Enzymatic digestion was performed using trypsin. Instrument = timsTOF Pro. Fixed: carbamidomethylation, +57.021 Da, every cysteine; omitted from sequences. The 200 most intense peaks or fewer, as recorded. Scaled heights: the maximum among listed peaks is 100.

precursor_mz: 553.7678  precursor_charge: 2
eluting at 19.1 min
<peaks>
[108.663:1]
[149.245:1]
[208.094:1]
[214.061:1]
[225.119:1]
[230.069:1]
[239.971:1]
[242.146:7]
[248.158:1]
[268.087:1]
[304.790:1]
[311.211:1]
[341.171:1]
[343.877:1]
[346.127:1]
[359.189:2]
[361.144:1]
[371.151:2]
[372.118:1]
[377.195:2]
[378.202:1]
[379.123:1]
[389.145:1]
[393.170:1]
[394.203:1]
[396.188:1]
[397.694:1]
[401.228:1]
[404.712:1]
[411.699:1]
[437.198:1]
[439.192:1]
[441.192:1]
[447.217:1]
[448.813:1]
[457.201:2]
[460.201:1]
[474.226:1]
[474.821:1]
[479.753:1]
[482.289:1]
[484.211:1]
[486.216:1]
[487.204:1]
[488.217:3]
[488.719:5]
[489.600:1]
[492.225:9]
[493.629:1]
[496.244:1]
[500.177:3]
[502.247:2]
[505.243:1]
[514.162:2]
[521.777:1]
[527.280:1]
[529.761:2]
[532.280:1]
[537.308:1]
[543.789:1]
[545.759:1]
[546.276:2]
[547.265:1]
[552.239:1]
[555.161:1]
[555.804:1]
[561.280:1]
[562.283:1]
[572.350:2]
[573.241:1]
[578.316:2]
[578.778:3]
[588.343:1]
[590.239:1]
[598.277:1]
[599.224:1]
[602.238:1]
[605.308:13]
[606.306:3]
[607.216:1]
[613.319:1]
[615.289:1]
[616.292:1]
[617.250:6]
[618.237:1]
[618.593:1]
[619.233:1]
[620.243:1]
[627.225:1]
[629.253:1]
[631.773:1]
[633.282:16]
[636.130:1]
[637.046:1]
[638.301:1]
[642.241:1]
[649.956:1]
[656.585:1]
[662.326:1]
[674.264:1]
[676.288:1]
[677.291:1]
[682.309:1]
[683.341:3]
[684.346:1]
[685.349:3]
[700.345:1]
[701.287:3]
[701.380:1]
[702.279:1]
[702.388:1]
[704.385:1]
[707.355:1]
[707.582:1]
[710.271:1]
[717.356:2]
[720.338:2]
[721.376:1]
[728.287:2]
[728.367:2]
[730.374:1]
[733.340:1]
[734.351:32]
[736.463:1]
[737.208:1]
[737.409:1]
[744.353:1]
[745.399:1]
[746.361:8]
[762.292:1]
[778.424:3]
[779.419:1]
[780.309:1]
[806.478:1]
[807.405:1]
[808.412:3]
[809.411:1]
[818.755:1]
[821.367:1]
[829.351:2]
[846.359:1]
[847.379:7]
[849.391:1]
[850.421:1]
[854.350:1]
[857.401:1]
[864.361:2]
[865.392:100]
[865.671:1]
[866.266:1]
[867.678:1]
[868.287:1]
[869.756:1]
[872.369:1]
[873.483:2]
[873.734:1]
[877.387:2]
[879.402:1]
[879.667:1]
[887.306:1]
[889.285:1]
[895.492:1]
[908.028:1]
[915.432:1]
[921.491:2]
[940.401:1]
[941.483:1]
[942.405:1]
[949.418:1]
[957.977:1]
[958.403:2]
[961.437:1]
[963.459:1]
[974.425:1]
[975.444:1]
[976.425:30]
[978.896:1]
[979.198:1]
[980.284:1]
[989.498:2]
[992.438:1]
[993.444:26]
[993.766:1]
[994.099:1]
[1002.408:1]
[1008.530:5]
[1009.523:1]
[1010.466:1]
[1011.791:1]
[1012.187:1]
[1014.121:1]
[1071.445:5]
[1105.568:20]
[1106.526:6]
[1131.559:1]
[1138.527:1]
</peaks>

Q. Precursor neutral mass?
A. Subtract 1.00728 from the m/z and multiply the result by 2: 1105.521 Da.

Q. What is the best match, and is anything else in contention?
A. {"IQMELDETK": "99%"}

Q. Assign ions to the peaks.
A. b(2)-NH3+ = 225.119; b(2)+ = 242.146; y(2)+ = 248.158; y(3)-H2O+ = 359.189; y(3)+ = 377.195; y(3)+ M+1 = 378.202; int QME = 389.145; b(4)-H2O+ = 484.211; y(8)-H2O++ = 488.217; y(8)-NH3++ = 488.719; y(4)+ = 492.225; b(5)-NH3+ = 598.277; y(5)+ = 605.308; y(5)+ M+1 = 606.306; y(6)+ = 734.351; y(7)-H2O+ = 847.379; y(7)+ = 865.392; b(8)-H2O+ = 942.405; y(8)-H2O+ = 975.444; y(8)-NH3+ = 976.425; y(8)+ = 993.444; precursor+ = 1106.526

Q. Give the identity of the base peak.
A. The signal at m/z 865.392 is annotated y(7)+: the last 7 residues (MELDETK), charge 1+.

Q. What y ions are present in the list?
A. y2, y3, y4, y5, y6, y7 and y8.